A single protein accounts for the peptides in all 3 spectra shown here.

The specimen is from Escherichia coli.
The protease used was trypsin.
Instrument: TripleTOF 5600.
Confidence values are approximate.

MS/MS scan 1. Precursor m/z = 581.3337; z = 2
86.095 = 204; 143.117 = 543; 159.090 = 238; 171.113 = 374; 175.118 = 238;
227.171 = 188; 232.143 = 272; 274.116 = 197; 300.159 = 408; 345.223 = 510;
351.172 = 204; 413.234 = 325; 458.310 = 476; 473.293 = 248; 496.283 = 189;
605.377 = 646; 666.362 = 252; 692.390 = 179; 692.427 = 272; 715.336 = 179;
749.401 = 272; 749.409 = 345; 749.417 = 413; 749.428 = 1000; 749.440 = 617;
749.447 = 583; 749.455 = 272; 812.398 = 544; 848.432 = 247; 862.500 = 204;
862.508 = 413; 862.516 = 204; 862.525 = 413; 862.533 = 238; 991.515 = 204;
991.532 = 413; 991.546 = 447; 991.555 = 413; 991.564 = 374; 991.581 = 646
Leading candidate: AVEIGSFLLGR
Confidence: 99%
Peaks accounted for:
86.10 → imm(L/I)
143.12 → a2
171.11 → b2
175.12 → y1
232.14 → y2
300.16 → b3
345.22 → y3
413.23 → b4
458.31 → y4
496.28 → y9++
605.38 → y5
749.43 → y7
862.52 → y8
991.56 → y9

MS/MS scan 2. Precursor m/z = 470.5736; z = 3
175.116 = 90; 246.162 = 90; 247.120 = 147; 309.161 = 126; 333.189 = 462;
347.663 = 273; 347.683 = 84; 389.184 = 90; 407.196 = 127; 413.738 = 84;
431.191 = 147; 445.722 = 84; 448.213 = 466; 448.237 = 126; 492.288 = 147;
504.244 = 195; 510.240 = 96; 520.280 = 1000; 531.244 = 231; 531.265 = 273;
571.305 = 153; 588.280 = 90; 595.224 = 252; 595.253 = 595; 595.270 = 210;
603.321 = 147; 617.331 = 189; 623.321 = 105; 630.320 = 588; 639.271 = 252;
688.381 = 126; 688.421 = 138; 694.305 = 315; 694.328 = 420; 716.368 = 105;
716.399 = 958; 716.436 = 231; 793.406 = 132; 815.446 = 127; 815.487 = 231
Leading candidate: KYDIPVVM(ox)DSAR
Confidence: 99%
Peaks accounted for:
175.12 → y1
333.19 → y3
347.66 → y6++
389.18 → b3-H2O
407.20 → b3
431.19 → y4-NH3
445.72 → y8++
448.21 → y4
520.28 → b4
595.25 → y5
617.33 → b5
630.32 → y6-CH4SO
694.33 → y6
716.40 → b6

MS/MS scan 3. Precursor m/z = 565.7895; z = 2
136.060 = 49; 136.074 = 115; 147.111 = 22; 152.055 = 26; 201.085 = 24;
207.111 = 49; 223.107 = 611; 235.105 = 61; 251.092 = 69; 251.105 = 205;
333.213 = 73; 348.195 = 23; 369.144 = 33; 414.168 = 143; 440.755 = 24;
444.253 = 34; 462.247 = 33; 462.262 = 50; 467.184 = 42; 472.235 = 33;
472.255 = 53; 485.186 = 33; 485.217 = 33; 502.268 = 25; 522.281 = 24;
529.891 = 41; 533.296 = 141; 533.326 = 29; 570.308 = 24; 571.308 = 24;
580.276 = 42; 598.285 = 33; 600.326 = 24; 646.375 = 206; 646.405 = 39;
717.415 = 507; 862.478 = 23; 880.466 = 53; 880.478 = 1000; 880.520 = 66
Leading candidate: SYYALAESVK
Confidence: 99%
Peaks accounted for:
136.07 → imm(Y)
147.11 → y1
223.11 → a2
251.11 → b2
333.21 → y3
414.17 → b3
444.25 → y4-H2O
462.26 → y4
467.18 → b4-H2O
522.28 → y9++
533.30 → y5
580.28 → b5-H2O
598.29 → b5
646.38 → y6
717.42 → y7
862.48 → y8-H2O
880.48 → y8

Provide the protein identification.
Tryptophanase (tnaA, Q8XB34).

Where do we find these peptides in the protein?
SYYALAESVK (79-88), KYDIPVVMDSAR (219-230), AVEIGSFLLGR (393-403).

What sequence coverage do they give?
7% coverage, from 33 of 471 residues.